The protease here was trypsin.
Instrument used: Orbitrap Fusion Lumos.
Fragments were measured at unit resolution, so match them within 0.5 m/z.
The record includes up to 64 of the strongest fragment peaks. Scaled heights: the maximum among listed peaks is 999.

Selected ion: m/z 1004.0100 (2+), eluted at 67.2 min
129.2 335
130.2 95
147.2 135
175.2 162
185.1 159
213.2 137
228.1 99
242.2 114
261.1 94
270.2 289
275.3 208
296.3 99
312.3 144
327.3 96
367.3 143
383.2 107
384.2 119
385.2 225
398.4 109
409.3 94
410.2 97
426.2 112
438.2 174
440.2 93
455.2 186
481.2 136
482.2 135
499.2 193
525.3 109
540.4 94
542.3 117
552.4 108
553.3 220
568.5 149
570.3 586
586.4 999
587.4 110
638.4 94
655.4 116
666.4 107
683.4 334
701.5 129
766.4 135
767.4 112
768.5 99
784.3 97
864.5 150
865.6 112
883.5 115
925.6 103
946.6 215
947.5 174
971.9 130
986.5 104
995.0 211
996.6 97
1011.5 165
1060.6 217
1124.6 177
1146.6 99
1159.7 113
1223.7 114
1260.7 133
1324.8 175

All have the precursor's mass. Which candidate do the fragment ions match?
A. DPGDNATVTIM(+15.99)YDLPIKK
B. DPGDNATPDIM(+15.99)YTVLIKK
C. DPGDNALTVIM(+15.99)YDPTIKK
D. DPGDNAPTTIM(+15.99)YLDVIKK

(C)

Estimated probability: 0.99
Annotation:
mz,ion
147.2,y1
275.3,y2
586.4,y5
701.5,y6
864.5,y7
1011.5,y8
1124.6,y9
1223.7,y10
1324.8,y11
946.6,y17 2+
213.2,b2
270.2,b3
385.2,b4
499.2,b5
570.3,b6
683.4,b7
784.3,b8
883.5,b9
996.6,b10
129.2,y1-H2O
568.5,y5-H2O
481.2,b5-H2O
553.3,b6-NH3
666.4,b7-NH3
766.4,b8-H2O
185.1,a2
242.2,a3
542.3,a6
655.4,a7
995.0,precursor-H2O 2+
587.4,y5 isotope